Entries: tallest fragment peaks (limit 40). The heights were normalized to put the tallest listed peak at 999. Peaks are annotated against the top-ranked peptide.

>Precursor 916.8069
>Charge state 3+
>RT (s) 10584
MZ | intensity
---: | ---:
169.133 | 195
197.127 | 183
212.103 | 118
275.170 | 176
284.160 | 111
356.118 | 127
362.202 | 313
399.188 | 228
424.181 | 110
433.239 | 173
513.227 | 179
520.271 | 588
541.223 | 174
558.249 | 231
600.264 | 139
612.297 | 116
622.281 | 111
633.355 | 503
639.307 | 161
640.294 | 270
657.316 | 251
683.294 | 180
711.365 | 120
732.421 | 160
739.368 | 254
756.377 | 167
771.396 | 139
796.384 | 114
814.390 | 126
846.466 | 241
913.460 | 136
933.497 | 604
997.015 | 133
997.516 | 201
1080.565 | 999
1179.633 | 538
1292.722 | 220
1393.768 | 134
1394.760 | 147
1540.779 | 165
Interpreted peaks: [(169.133, "int. VP-CO"), (197.127, "int. VP"), (275.170, "y(3)"), (284.160, "int. PVS"), (356.118, "b(4)-H2O"), (362.202, "y(4)"), (399.188, "int. PVSD"), (433.239, "y(5)"), (513.227, "int. PVSDN"), (520.271, "y(6)"), (541.223, "b(6)-NH3"), (558.249, "b(6)"), (600.264, "int. PVSDNS"), (633.355, "y(7)"), (639.307, "b(7)-H2O"), (640.294, "b(7)-NH3"), (657.316, "b(7)"), (732.421, "y(8)"), (846.466, "y(9)"), (933.497, "y(10)"), (997.015, "y(20)²⁺"), (997.516, "y(20)²⁺+i"), (1080.565, "y(11)"), (1179.633, "y(12)"), (1292.722, "y(13)"), (1393.768, "y(14)"), (1394.760, "y(14)+i")]
Proposed sequence: GDNSLAVVPVSDNSTLVFSNVISASGAK (0.99)
Modified residues: none; Monoisotopic mass: 2747.3978 Da; Bonds covered: 15 of 27; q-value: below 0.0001; Observed mass: 2747.399 Da

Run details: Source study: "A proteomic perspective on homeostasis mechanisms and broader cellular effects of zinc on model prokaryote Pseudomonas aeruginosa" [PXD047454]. The biological source of the sample is Pseudomonas aeruginosa PAO1. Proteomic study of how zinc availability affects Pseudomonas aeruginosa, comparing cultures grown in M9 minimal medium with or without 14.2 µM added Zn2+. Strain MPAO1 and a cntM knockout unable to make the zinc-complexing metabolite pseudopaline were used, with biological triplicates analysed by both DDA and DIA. Protein digestion was performed with trypsin. Run on Q Exactive.